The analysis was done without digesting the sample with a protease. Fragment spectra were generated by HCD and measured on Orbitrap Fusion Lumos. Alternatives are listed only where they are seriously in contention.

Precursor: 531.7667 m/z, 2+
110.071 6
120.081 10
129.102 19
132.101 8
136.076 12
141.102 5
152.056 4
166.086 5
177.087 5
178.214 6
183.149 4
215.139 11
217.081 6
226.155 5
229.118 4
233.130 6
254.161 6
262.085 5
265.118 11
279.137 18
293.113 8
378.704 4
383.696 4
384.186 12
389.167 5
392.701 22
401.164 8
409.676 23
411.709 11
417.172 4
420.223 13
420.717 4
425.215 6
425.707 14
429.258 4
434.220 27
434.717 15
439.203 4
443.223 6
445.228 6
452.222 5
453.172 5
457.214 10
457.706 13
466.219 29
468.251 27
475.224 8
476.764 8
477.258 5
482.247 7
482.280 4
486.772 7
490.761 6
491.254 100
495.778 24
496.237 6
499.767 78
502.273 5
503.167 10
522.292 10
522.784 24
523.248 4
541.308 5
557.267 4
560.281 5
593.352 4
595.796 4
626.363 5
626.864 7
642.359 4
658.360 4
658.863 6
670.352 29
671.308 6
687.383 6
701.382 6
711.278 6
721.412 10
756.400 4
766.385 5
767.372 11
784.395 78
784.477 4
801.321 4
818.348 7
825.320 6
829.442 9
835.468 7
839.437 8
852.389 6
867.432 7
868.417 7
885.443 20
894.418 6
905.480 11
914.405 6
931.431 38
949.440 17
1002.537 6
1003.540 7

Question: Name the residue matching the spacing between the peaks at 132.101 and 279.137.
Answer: gap=147.036; residue=methionine (M) with oxidation; residue mass=147.035

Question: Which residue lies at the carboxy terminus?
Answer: Leucine or isoleucine [L/I].

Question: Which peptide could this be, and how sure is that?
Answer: LPRSSENM[Oxidation]I
Conf.: 99%

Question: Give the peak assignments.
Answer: y1 = 132.101, a2 = 183.149, y2-CH4SO = 215.139, y2 = 279.137, b7-H2O++ = 383.696, b7-NH3++ = 384.186, b7++ = 392.701, y8-CH4SO++ = 443.223, b8-H2O++ = 457.214, b8-NH3++ = 457.706, b8++ = 466.219, y8++ = 475.224, p-CH4SO++ = 499.767, p-NH3++ = 523.248, b5 = 541.308, PRSSE internal = 557.267, a6 = 642.359, b6 = 670.352, PRSSEN internal = 671.308, a7 = 756.400, b7-H2O = 766.385, b7-NH3 = 767.372, b7 = 784.395, y7 = 852.389, b8-CH4SO = 867.432, y8-CH4SO = 885.443, b8-NH3 = 914.405, b8 = 931.431, y8 = 949.440

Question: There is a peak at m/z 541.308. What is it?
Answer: m/z 541.308 represents b5, namely the first 5 residues (LPRSS), charge 1+.